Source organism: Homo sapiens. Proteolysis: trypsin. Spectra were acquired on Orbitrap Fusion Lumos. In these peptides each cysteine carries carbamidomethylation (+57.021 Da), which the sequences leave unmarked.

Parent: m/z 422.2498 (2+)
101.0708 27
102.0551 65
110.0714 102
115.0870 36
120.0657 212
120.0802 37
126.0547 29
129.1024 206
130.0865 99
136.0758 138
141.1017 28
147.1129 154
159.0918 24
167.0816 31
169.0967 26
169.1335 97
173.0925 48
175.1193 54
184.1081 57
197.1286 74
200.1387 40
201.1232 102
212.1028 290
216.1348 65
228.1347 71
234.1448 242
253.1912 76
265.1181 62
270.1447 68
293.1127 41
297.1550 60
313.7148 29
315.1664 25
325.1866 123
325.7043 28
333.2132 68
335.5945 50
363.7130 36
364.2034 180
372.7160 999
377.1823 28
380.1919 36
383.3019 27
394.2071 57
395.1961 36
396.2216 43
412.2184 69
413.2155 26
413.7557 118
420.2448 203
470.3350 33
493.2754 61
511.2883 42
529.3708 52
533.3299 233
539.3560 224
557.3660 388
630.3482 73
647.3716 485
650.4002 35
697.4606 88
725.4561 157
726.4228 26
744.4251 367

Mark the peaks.
147.1129: y1, 234.1448: y2, 333.2132: y3, 420.2448: y4, 533.3299: y5, 647.3716: y6, 744.4251: y7, 372.7160: y7^2, 197.1286: b2, 511.2883: b5, 129.1024: y1-H2O, 130.0865: y1-NH3, 216.1348: y2-H2O, 630.3482: y6-NH3, 363.7130: y7-H2O^2, 364.2034: y7-NH3^2, 493.2754: b5-H2O, 169.1335: a2, 184.1081: internal-PN-CO, 200.1387: internal-NL-CO, 201.1232: internal-LS, 212.1028: internal-PN, 228.1347: internal-NL, 297.1550: internal-NLS-H2O, 315.1664: internal-NLS, 325.1866: internal-PNL, 412.2184: internal-PNLS

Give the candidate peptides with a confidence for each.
{"VPNLSVSK": "very strong, 99%"}

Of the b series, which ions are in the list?
b2 and b5.